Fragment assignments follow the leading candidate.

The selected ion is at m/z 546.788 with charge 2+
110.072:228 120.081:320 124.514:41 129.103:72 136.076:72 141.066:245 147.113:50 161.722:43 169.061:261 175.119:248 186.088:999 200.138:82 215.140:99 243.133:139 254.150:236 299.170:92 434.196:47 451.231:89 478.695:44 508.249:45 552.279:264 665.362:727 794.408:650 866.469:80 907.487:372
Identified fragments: 175.119 = y1 +R | 451.231 = y3 +FE | 552.279 = y4 +T | 665.362 = y5 +L | 794.408 = y6 +E | 907.487 = y7 +I | 186.088 = b2 +AN | 299.170 = b3 +I | 169.061 = b2-NH3 | 215.140 = int. LT | 243.133 = int. IE | 120.081 = imm. F
Best candidate: ANIELTFER
Posterior probability: 99%
Elemental formula: C48H77N13O16; Calculated mass: 1091.5611 Da; Cleavages seen: 6 of 8; From protein: Flotillin-like protein FloA (floA, P54466); Protein's organism: Bacillus subtilis; Neutral mass: 1091.561 Da; Order not shown by the fragments: A1-N2, F7-E8

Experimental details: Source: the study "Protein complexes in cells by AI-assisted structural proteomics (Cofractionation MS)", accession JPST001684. The sample under study is from Bacillus subtilis subsp. subtilis str. 168. Protein digestion was performed with trypsin. The mass spectrometer was Q Exactive.